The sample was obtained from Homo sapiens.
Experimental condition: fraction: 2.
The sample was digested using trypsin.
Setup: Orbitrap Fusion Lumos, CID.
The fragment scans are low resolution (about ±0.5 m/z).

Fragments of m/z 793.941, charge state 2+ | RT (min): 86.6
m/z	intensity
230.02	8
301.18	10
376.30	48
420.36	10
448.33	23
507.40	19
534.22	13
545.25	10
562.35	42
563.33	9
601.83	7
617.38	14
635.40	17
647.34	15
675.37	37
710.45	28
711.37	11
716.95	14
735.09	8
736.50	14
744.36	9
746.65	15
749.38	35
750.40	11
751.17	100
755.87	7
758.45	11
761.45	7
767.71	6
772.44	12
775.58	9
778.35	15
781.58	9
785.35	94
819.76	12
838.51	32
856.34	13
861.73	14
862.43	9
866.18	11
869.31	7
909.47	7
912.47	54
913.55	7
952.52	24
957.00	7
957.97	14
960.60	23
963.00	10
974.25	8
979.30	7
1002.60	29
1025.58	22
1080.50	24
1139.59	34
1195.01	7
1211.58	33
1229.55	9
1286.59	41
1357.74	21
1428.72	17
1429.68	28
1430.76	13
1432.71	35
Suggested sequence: [+229.1629]-AFNLYNQMK[+229.1629]
Chance of being right: 99%
Other candidates: none
PTMs: a TMT 6/10/11-plex tag on the N-terminus and a TMT 6/10/11-plex tag on K9; Monoisotopic mass: 1585.8692 Da; Backbone bonds with an ion: 8 of 8; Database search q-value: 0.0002; Organism: Homo sapiens; Neutral mass: 1585.867 Da; Stretches of unproven order: none
Ions assigned: {"precursor-18^2": 785.35, "y5": 912.47, "y1": 376.30, "b3": 562.35, "y8": 1286.59, "b4": 675.37, "y4": 749.38, "y7": 1139.59, "b8": 1211.58, "b5": 838.51, "b7": 1080.50, "b6": 952.52, "b2": 448.33, "y6": 1025.58, "y2": 507.40, "y3": 635.40, "y3-18": 617.38, "a3": 534.22, "y4+i": 750.40, "a2": 420.36, "b3-17": 545.25, "b1": 301.18, "b3+i": 563.33, "y5+i": 913.55}